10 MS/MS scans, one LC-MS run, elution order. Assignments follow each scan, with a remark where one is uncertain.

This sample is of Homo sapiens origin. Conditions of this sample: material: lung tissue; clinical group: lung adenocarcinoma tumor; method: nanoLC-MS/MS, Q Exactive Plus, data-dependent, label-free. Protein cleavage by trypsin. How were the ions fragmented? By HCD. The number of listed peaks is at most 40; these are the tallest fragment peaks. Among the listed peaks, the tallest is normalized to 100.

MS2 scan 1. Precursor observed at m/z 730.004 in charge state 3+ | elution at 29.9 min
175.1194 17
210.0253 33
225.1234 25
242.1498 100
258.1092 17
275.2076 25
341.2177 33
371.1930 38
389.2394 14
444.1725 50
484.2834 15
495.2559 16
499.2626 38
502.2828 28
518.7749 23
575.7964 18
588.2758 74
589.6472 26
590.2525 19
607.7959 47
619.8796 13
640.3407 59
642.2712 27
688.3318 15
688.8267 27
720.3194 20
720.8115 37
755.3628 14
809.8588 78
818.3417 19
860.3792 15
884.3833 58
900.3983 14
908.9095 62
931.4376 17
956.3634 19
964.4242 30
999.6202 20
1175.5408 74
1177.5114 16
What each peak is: 640.34 = y(6); 755.36 = y(7) +D; 1175.54 = y(11); 588.28 = y(11)++; 809.86 = y(16)++; 860.38 = y(17)++ +T; 908.91 = y(18)++ +P; 242.15 = b(2) +LQ; 371.19 = b(3) +E; 900.40 = y(18)-NH3++; 964.42 = y(19)-H2O++; 225.12 = b(2)-NH3; 258.11 = internal-QE; 444.17 = internal-PSSGD
Peptide: LQEPTPSSGDPGEHDPASTHK isolated at M+1
Confidence: probable, 90%
Modifications: none
Precursor neutral mass: 2186.990 Da (M+1 peak)

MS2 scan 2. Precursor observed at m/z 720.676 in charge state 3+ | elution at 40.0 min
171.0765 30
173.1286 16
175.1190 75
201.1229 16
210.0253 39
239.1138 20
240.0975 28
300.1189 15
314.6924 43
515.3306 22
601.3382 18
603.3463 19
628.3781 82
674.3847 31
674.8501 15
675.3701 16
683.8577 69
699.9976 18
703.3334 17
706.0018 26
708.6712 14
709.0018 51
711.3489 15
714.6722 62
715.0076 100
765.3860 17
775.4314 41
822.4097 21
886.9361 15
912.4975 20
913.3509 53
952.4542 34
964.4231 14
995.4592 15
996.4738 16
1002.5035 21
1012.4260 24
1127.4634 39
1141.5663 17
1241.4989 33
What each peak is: 175.12 = y(1) +R; 603.35 = y(5); 674.38 = y(6) +A; 775.43 = y(7) +T; 912.50 = y(8) +H; 1141.57 = y(10) +N[Deamidated]N; 683.86 = y(12)++ +PK; 765.39 = y(13)++ +Y; 822.41 = y(14)++ +N; 886.94 = y(15)++ +E; 952.45 = y(16)++ +M; 674.85 = y(12)-H2O++; 239.11 = b(2)-H2O; 240.10 = b(2)-NH3; 714.67 = precursor-H2O+++; 715.01 = precursor-NH3+++; 173.13 = internal-SI-CO; 201.12 = internal-SI
Peptide: QQMENYPKN[Deamidated]NHTASILDR
Confidence: possible, 55%
Could also be: QQMENYPKNN[Deamidated]HTASILDR [possible, 45%]
Precursor neutral mass: 2159.006 Da

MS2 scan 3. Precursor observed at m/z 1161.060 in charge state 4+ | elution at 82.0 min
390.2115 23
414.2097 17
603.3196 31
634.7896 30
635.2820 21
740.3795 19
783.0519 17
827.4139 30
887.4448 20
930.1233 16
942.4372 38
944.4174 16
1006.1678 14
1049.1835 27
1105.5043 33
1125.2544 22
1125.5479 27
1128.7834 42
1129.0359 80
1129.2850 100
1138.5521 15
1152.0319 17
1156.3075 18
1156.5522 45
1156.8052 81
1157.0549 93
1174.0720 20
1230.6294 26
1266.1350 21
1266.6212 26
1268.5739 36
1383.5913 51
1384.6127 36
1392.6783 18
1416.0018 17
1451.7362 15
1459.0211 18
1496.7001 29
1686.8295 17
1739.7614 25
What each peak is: 390.21 = y(3) +NTR; 603.32 = y(5) +NV; 740.38 = y(6) +H; 827.41 = y(7) +S; 414.21 = y(7)++; 942.44 = y(8) +D; 1105.50 = y(9) +Y; 1268.57 = y(10) +Y; 634.79 = y(10)++; 1383.59 = y(11) +D; 1739.76 = y(14) +NEL; 1416.00 = y(37)+++; 1459.02 = y(38)+++ +E; 1128.78 = y(39)++++ +H; 944.42 = b(8); 1138.55 = b(20)++; 1174.07 = b(21)++ +A; 783.05 = b(21)+++; 1230.63 = b(22)++ +I; 1266.14 = b(23)++ +A; 930.12 = b(25)+++ +QE; 1686.83 = b(30)++; 1266.62 = y(22)-NH3++; 1156.31 = precursor-H2O++++; 1156.55 = precursor-NH3++++; 1129.04 = y(39)++++ M+1; 1129.29 = y(39)++++ M+2; 1156.81 = precursor-NH3++++ M+1; 1157.05 = precursor-NH3++++ M+2
Peptide: KHEAFESDLAAHQDRVEQIAAIAQELNELDYYDSHNVNTR isolated at M+1
Confidence: probable, 90%
Modifications: none
Precursor neutral mass: 4640.211 Da (M+1 peak)

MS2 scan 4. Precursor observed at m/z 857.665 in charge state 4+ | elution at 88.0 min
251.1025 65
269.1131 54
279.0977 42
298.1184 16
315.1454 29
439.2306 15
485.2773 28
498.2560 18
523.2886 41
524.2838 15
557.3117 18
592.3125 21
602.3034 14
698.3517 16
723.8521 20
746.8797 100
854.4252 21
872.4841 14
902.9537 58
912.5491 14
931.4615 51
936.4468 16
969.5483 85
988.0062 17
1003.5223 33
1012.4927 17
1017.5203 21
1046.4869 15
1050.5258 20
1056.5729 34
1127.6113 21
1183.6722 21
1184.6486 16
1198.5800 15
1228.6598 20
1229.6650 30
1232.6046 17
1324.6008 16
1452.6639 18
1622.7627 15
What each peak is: 557.31 = y(4); 592.31 = y(10)++; 698.35 = y(12)++ +PD; 746.88 = y(13)++ +P; 498.26 = y(13)+++; 854.43 = y(15)++ +SQ; 902.95 = y(16)++ +P; 602.30 = y(16)+++; 931.46 = y(17)++ +G; 988.01 = y(18)++ +L; 1012.49 = y(27)+++; 279.10 = b(2) +DY; 1622.76 = b(14); 251.10 = a(2)
Peptide: DYLGDFIEHYAQLGPSQPPDLAQAQDEPRR isolated at M+1
Confidence: probable, 90%
Modifications: none
Precursor neutral mass: 3426.631 Da (M+1 peak)

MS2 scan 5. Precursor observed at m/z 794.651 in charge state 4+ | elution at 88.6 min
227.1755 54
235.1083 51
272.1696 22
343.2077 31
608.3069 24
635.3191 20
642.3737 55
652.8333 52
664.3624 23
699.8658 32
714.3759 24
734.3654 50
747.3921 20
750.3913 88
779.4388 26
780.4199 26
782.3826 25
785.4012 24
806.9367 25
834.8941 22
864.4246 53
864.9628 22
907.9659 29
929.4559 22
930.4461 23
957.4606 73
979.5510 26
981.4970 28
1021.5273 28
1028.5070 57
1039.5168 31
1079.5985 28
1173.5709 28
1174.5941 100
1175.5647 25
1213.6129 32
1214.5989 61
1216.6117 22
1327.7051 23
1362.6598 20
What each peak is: 272.17 = y(2) +PR; 343.21 = y(3) +A; 642.37 = y(5) +WI; 779.44 = y(6) +H; 979.55 = y(8) +TV; 1327.71 = y(11) +NSF; 699.87 = y(12)++ +A; 750.39 = y(13)++ +T; 806.94 = y(14)++ +I; 907.97 = y(16)++ +SD; 981.50 = y(17)++ +F; 1174.59 = y(21)++; 1213.61 = b(12); 1214.60 = y(22)-NH3++; 235.11 = internal-FS
Peptide: QKTGLDSPTGIDFSDITANSFTVHWIAPR isolated at M+1
Confidence: probable, 90%
Modifications: none
Precursor neutral mass: 3174.575 Da (M+1 peak)

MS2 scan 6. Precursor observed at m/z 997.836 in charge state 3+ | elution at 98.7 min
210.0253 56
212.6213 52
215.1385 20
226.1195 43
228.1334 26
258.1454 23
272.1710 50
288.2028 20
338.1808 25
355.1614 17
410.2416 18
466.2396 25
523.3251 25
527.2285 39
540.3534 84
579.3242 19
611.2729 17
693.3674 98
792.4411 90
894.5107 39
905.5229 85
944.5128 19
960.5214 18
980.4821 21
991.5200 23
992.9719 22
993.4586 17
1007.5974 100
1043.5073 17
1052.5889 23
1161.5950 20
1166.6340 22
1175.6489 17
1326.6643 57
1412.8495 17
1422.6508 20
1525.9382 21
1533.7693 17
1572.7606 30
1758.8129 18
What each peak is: 338.18 = y(2) +YR; 466.24 = y(3) +Q; 579.32 = y(4) +L; 693.37 = y(5) +N; 792.44 = y(6) +V; 905.52 = y(7) +L; 1052.59 = y(8) +F; 1166.63 = y(9) +N; 1326.66 = y(10) +C[Carbamidomethyl]; 1572.76 = y(12) +DM; 1758.81 = y(13) +W; 540.35 = b(5); 894.51 = b(8) +PEQ; 1007.60 = b(9) +L; 1043.51 = b(17)++; 410.24 = b(4)-NH3; 523.33 = b(5)-NH3; 991.52 = precursor-H2O+++; 226.12 = internal-PQ; 228.13 = internal-LN; 355.16 = internal-PEQ; 527.23 = internal-PQWD
Peptide: KALNIPEQLPQWDMC[Carbamidomethyl]NFLVNLQYR isolated at M+1
Confidence: likely, 80%
Could also be: KALNIPEQLPQ[Deamidated]WDMC[Carbamidomethyl]NFLVNLQYR [unlikely, 10%]
Precursor neutral mass: 2990.486 Da (M+1 peak)

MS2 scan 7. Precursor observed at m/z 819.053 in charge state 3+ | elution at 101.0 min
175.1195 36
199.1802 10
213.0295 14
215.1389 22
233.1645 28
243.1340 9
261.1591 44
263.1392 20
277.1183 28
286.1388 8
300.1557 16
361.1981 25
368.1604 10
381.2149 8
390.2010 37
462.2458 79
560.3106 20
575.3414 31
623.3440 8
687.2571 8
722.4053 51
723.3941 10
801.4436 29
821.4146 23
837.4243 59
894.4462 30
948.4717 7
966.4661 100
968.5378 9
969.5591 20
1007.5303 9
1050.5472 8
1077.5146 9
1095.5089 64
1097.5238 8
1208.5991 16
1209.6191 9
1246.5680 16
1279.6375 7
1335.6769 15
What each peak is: 175.12 = y(1) +R; 361.20 = y(2) +W; 462.25 = y(3) +T; 575.34 = y(4) +I; 722.41 = y(5) +F; 837.42 = y(6) +D; 966.47 = y(7) +E; 1095.51 = y(8) +E; 1208.60 = y(9) +L; 261.16 = b(2) +IF; 390.20 = b(3) +E; 560.31 = b(5) +LG; 1246.57 = b(12); 948.47 = y(7)-H2O; 1077.51 = y(8)-H2O; 233.16 = a(2); 215.14 = internal-IT; 243.13 = internal-EL; 277.12 = internal-FE; 286.14 = internal-LGD; 300.16 = internal-ELG
Peptide: IFELGLGDDDGNLEEDFITWR isolated at M+1
Confidence: probable, 90%
Modifications: none
Precursor neutral mass: 2454.137 Da (M+1 peak)

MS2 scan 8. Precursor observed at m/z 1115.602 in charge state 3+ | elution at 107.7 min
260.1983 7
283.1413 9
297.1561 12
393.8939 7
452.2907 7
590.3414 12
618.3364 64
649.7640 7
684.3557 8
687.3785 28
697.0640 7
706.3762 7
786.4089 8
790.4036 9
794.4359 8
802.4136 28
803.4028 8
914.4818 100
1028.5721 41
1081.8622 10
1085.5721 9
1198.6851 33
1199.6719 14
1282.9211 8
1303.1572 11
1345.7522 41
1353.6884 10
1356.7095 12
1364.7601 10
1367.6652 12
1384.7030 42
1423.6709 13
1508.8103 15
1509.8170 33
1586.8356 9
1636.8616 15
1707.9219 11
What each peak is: 687.38 = y(6); 802.41 = y(7) +D; 1028.57 = y(9) +LL; 1198.69 = y(11) +GI; 1345.75 = y(12) +F; 1508.81 = y(13) +Y; 1636.86 = y(14) +Q; 618.34 = b(5); 914.48 = b(8) +PAQ; 1384.70 = b(13); 1707.92 = b(16) +PLL; 1367.67 = b(13)-NH3; 590.34 = a(5); 1356.71 = a(13); 283.14 = internal-QPG; 297.16 = internal-PAQ; 452.29 = internal-PLLQ; 1509.82 = y(13) M+1
Peptide: RFQSVPAQPGQTSPLLQYFGILLDQGQLNK isolated at M+1
Confidence: probable, 90%
Modifications: none
Precursor neutral mass: 3343.784 Da (M+1 peak)

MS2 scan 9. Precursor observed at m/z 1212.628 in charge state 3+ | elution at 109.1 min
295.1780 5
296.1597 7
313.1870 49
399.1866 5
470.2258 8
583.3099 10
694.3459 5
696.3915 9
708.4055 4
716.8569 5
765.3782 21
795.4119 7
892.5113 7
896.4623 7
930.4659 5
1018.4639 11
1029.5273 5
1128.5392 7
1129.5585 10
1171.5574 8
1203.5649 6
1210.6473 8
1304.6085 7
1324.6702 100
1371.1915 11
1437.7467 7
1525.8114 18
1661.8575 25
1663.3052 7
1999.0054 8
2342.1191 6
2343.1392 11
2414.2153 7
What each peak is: 795.41 = y(7); 896.46 = y(8) +T; 1128.54 = y(10) +TM; 1324.67 = y(12) +PV; 1437.75 = y(13) +I; 2342.12 = y(21); 1171.56 = y(21)++; 1661.86 = y(31)++; 313.19 = b(3) +QAL; 295.18 = b(3)-H2O; 296.16 = b(3)-NH3; 694.35 = b(7)-NH3; 765.38 = b(8)-NH3; 399.19 = internal-PTEA; 470.23 = internal-PTEAA; 583.31 = internal-PTEAAI; 2343.14 = y(21) M+1
Peptide: QALPTEAAILTLAPHSSYFDAIPVTMTMSSIVMK isolated at M+1
Confidence: possible, 60%
Precursor neutral mass: 3634.862 Da (M+1 peak)

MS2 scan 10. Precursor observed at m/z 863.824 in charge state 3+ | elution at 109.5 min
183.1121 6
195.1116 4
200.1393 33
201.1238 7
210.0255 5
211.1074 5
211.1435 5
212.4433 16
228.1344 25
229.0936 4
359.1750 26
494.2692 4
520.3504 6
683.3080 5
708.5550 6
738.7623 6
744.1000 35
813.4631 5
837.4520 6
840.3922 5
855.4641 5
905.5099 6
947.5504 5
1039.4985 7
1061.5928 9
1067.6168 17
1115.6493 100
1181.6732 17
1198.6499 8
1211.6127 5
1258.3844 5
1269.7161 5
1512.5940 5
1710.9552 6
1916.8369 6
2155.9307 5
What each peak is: 947.55 = y(9); 1061.59 = y(10) +N; 1198.65 = y(11) +H; 1710.96 = y(16); 905.51 = y(17)++ +V; 1115.65 = y(21)++; 744.10 = y(21)+++; 228.13 = b(2) +NL; 359.18 = b(3) +M; 211.11 = b(2)-NH3; 200.14 = a(2); 183.11 = internal-LS-H2O; 195.11 = internal-PP; 201.12 = internal-LS; 211.14 = internal-PL; 520.35 = internal-PPLLV
Peptide: NLMPPLLVVQTLAHNSTATLSVIR isolated at M+1
Confidence: probable, 90%
Modifications: none
Precursor neutral mass: 2588.450 Da (M+1 peak)